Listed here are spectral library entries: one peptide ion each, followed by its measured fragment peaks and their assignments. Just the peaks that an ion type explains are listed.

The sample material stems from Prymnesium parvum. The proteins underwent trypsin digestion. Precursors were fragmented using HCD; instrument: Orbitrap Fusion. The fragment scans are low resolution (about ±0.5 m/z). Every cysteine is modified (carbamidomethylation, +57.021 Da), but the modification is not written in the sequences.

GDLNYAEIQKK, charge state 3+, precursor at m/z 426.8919
{129.1, 4058} (y_1-H2O)
{136.1, 10000} (immonium Y)
{145.1, 2654} (a_2)
{147.1, 1770} (y_1)
{155.1, 745} (b_2-H2O)
{173.1, 3899} (b_2)
{257.2, 1680} (y_2-H2O)
{275.2, 2225} (y_2)
{314.2, 797} (y_5-H2O²⁺)
{359.1, 918} (y_6²⁺)
{385.3, 1196} (y_3-H2O)
{386.3, 2372} (y_3-NH3)
{403.3, 1152} (y_3)
{516.4, 1619} (y_4)
{645.4, 1860} (y_5)
{716.5, 2629} (y_6)
{879.6, 633} (y_7)
Posterior probability: 0.99

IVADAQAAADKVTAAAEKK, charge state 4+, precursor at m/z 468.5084
{147.1, 1697} (y_1)
{185.2, 10000} (a_2)
{213.2, 4326} (b_2)
{275.3, 2832} (y_2)
{284.2, 643} (b_3)
{404.3, 944} (y_3)
{457.3, 948} (y_4-H2O)
{473.3, 683} (y_9²⁺)
{475.3, 1190} (y_4)
{546.3, 1393} (y_5)
{566.3, 654} (y_11²⁺)
{601.8, 1094} (y_12²⁺)
{617.5, 1293} (y_6)
{637.3, 1375} (y_13²⁺)
{718.5, 2913} (y_7)
{719.4, 1257} (y_7 isotope)
{723.4, 2788} (b_8-NH3)
{817.5, 1836} (y_8)
Posterior probability: 0.99

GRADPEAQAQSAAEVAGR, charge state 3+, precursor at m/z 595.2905
{157.2, 3874} (y_1-H2O)
{175.1, 5770} (y_1)
{214.1, 2819} (b_2 or y_2-H2O)
{232.1, 2348} (y_2)
{249.1, 2414} (b_5²⁺)
{400.2, 3839} (b_4)
{402.3, 3374} (y_4)
{448.6, 2367} (b_9²⁺)
{531.3, 8170} (y_5)
{556.3, 3464} (b_11²⁺)
{602.4, 4257} (y_6)
{626.3, 10000} (b_6)
{673.4, 4468} (y_7)
{679.3, 3094} (b_7-H2O)
{697.3, 5129} (b_7)
{760.4, 8608} (y_8)
{825.4, 5880} (b_8)
{888.4, 4785} (y_9)
{896.5, 2109} (b_9)
{959.6, 4590} (y_10)
Posterior probability: 0.99

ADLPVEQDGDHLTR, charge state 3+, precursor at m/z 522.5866
{159.1, 3851} (a_2)
{175.2, 7231} (y_1)
{187.1, 7822} (b_2)
{263.7, 2748} (y_4²⁺)
{276.2, 4981} (y_2)
{389.2, 3606} (y_3)
{423.1, 8519} (y_11³⁺)
{471.3, 1940} (y_8²⁺)
{526.4, 10000} (y_4)
{634.3, 6639} (y_11²⁺)
{698.4, 4752} (y_6)
{813.5, 5240} (y_7)
{814.5, 3392} (y_7 isotope)
{941.4, 3873} (y_8)
{1070.5, 4228} (y_9)
Posterior probability: 0.99